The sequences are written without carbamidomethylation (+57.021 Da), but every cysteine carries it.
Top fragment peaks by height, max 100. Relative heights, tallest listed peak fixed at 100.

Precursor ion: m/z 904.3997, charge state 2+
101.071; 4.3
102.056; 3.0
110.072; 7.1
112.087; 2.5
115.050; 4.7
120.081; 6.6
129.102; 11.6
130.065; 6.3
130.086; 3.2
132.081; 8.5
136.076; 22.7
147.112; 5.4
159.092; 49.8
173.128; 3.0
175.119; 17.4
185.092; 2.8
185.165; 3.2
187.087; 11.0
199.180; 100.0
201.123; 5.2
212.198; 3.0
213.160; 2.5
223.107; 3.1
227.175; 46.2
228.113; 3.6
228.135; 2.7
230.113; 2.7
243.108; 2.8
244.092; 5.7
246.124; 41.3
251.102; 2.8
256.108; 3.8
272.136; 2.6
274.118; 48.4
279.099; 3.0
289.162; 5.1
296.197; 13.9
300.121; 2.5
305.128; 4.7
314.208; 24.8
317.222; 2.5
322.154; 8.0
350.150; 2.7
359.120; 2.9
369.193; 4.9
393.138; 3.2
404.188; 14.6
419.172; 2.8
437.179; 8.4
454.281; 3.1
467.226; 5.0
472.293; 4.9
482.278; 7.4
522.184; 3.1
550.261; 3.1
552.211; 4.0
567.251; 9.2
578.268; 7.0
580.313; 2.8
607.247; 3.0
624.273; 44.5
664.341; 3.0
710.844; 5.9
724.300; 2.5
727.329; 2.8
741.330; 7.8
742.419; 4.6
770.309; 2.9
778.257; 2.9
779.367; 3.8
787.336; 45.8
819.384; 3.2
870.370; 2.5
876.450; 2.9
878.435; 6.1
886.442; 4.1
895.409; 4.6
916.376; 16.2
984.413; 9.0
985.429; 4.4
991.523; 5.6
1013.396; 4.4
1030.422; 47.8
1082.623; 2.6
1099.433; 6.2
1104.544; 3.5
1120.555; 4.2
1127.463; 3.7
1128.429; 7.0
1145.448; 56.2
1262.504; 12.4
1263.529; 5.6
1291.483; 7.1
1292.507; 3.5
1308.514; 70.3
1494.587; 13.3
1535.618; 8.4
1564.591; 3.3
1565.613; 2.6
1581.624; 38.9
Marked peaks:
- 175.12: y1 +R
- 289.16: y2 +N
- 404.19: y3 +S[+27.9949]
- 567.25: y4 +Y
- 624.27: y5 +G
- 787.34: y6 +Y
- 916.38: y7 +E
- 1030.42: y8 +N
- 1145.45: y9 +D
- 1308.51: y10 +Y
- 1494.59: y11 +W
- 1581.62: y12 +S
- 227.18: b2 +LI
- 314.21: b3 +S
- 272.14: y2-NH3
- 607.25: y5-NH3
- 770.31: y6-NH3
- 1013.40: y8-NH3
- 1128.43: y9-NH3
- 1291.48: y10-NH3
- 1564.59: y12-NH3
- 296.20: b3-H2O
- 482.28: b4-H2O
- 199.18: a2
- 173.13: int. IS-CO
- 201.12: int. IS
- 244.09: int. NE
- 246.12: int. SW-CO
- 251.10: int. YD-CO
- 256.11: int. SW-H2O
- 274.12: int. SW
- 279.10: int. YD
- 322.15: int. WY-CO
- 350.15: int. WY
- 359.12: int. DNE
- 393.14: int. YDN
- 419.17: int. SWY-H2O
- 437.18: int. SWY
- 522.18: int. YDNE
- 552.21: int. SWYD
- 102.06: imm. E
- 112.09: imm. R-NH3
- 136.08: imm. Y
- 159.09: imm. W
Best candidate: LISWYDNEYGYS[+27.9949]NR
Match confidence: probable, 90%
Modifications: formylation on S12
Chemical formula: C82H110N20O27
Precursor error: -0.0 ppm
Cleavages seen: 12 of 13
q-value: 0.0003
Order not shown by the fragments: none

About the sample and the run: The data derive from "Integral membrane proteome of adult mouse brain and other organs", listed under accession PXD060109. Sampled organism(s): Mus musculus. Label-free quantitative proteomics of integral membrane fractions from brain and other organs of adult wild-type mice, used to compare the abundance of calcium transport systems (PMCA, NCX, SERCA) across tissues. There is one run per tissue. Conditions of this sample: genotype: wild type; material: skeletal muscle; extract: integral membrane fraction (carbonate-extracted); time: adult. Digestion was done with trypsin.